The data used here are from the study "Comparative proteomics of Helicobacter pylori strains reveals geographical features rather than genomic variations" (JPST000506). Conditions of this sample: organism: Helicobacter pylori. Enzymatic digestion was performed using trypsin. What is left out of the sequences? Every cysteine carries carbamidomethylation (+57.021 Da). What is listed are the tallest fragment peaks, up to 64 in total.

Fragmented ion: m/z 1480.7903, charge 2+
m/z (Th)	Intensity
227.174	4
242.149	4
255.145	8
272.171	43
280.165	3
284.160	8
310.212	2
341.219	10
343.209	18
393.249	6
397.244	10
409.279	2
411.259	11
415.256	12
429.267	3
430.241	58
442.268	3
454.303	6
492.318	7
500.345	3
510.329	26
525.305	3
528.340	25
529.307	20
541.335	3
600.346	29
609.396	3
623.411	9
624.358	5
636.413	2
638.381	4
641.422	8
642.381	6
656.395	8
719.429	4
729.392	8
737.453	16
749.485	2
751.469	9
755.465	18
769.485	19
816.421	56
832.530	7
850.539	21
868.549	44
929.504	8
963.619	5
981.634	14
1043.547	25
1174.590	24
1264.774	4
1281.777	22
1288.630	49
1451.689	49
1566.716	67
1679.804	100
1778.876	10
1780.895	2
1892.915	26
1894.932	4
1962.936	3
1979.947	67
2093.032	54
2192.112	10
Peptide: IITTVLQVISNVIDYNMNISEAVSAPR
Confidence in the match: 99%
Monoisotopic mass: 2959.5689 Da; Error: -0.9 ppm; Intensity explained: 89%; Backbone bonds with an ion: 23 of 26; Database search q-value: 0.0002; Order taken from the database: P26-R27
Interpreted peaks:
* 227.174 = b2
* 242.149 = int(LQ)
* 255.145 = y2-NH3
* 272.171 = y2
* 310.212 = b3-H2O
* 341.219 = int(VLQ)
* 343.209 = y3
* 411.259 = b4-H2O
* 415.256 = int(ITTV)
* 429.267 = b4
* 430.241 = y4
* 442.268 = int(TVLQ)
* 454.303 = int(LQVI)
* 500.345 = a5
* 510.329 = b5-H2O
* 528.340 = b5
* 529.307 = y5
* 600.346 = y6
* 623.411 = b6-H2O
* 641.422 = b6
* 729.392 = y7
* 751.469 = b7-H2O
* 769.485 = b7
* 816.421 = y8
* 850.539 = b8-H2O
* 868.549 = b8
* 929.504 = y9
* 963.619 = b9-H2O
* 981.634 = b9
* 1043.547 = y10
* 1174.590 = y11
* 1281.777 = b12
* 1288.630 = y12
* 1451.689 = y13
* 1566.716 = y14
* 1679.804 = y15
* 1778.876 = y16
* 1892.915 = y17
* 1962.936 = y18-NH3
* 1979.947 = y18
* 2093.032 = y19
* 2192.112 = y20